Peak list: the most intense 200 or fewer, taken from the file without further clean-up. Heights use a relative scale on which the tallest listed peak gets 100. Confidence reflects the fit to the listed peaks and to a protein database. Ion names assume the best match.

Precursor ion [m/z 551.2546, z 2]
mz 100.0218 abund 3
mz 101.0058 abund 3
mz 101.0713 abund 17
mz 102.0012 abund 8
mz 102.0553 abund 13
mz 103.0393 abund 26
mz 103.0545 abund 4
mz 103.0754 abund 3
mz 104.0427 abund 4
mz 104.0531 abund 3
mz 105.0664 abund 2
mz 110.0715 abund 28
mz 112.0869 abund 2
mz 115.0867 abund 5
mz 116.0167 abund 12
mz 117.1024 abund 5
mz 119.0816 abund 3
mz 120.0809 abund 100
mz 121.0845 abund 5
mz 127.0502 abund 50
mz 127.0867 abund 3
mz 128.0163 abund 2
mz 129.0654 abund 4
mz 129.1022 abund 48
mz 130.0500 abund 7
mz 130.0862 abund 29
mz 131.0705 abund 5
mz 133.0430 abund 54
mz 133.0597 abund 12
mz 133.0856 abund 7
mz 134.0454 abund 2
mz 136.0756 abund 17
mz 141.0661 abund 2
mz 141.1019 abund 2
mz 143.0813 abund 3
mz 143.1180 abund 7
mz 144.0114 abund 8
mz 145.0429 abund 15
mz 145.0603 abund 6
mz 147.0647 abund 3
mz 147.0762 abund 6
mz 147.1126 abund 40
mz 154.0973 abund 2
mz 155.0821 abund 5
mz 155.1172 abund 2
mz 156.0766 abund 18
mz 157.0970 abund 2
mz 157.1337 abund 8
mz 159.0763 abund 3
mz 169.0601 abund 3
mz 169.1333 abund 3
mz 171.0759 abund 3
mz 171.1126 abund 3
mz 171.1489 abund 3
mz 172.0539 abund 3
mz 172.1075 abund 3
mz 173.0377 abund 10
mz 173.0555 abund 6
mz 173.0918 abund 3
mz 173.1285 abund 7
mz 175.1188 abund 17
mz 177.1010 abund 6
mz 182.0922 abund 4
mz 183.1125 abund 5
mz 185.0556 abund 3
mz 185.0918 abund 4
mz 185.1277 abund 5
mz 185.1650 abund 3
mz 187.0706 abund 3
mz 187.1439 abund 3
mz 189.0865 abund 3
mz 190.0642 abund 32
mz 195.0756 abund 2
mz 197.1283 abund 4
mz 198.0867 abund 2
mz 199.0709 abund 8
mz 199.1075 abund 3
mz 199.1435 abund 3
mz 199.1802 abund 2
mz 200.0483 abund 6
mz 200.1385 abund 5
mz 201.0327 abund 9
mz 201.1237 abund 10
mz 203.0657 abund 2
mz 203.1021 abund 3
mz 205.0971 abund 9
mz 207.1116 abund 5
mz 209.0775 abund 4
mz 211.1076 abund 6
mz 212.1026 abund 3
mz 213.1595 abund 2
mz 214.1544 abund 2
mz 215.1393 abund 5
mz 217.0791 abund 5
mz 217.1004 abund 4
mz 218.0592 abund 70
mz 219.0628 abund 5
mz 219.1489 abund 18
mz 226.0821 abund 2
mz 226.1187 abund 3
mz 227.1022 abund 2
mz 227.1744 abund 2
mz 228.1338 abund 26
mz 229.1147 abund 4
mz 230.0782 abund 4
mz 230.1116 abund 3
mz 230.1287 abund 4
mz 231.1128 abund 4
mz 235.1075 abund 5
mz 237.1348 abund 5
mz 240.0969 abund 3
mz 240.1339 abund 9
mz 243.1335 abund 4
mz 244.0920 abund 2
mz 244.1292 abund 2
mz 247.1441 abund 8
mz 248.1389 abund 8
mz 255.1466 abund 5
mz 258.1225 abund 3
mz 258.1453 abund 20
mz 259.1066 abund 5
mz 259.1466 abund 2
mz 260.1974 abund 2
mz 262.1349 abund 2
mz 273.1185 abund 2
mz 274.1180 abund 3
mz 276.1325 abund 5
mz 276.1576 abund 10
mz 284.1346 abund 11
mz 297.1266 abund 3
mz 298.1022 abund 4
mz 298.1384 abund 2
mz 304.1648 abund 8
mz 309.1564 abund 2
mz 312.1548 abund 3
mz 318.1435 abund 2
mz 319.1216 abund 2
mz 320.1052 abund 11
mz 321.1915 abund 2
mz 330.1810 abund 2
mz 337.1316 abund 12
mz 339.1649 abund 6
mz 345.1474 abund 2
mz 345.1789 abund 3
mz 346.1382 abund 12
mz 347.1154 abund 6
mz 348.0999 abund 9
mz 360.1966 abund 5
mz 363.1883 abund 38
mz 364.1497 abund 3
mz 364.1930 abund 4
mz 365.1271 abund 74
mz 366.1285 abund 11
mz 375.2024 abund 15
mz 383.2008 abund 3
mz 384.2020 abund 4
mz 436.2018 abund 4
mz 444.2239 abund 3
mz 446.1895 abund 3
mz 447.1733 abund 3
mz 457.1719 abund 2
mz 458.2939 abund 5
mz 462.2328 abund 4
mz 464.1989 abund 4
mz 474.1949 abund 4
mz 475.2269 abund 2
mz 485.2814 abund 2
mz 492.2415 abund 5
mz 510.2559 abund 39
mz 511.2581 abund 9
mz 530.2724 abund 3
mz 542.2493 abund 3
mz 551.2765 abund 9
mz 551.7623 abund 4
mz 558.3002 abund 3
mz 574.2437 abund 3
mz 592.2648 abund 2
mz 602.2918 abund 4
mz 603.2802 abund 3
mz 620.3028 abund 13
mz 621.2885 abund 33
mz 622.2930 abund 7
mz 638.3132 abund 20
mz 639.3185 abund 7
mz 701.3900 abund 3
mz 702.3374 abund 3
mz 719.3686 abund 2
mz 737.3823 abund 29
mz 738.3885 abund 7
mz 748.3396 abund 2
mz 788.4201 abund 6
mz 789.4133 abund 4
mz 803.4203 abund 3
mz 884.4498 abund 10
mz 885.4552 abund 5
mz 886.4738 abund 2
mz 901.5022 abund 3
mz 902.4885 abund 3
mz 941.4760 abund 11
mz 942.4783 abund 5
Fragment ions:
mz,ion
147.11,y1
276.16,y2
363.19,y3
510.26,y4
638.31,y5
737.38,y6
884.45,y7
941.48,y8
218.06,b2
365.13,b3
464.20,b4
129.10,y1-H2O
130.09,y1-NH3
258.15,y2-H2O
345.18,y3-H2O
492.24,y4-H2O
620.30,y5-H2O
621.29,y5-NH3
719.37,y6-H2O
462.23,y8-H2O++
200.05,b2-H2O
347.12,b3-H2O
446.19,b4-H2O
574.24,b5-H2O
133.04,a1
190.06,a2
337.13,a3
436.20,a4
542.25,precursor-H2O++
177.10,int(GF-CO)
200.14,int(VQ-CO)
205.10,int(GF)
207.11,int(FS-CO)
219.15,int(FV-CO)
228.13,int(VQ)
235.11,int(FS)
247.14,int(FV)
248.14,int(QF-CO)
276.13,int(QF)
304.16,int(GFV)
346.14,int(FSE-H2O)
364.15,int(FSE)
375.20,int(FVQ)
101.07,Q immonium
102.06,E immonium
120.08,F immonium
121.08,F immonium M+1
134.05,a1 M+1
219.06,b2 M+1
259.15,y2-H2O M+1
364.19,y3 M+1
366.13,b3 M+1
511.26,y4 M+1
622.29,y5-NH3 M+1
639.32,y5 M+1
738.39,y6 M+1
885.46,y7 M+1
942.48,y8 M+1
Assignment: C[Carbamidomethyl]GFVQFSEK (high, 99%)
Formula: C49H72N12O15S
Calculated monoisotopic mass: 1100.4961 Da
Bond coverage: 8 of 8
Neutral mass: 1100.495 Da

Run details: Biological source: Arabidopsis thaliana. Sample details: genotype: FER-GFP transgenic; treatment: FER-GFP pull-down. The proteins had been digested by trypsin. Data were collected with HCD fragmentation on Q Exactive Plus.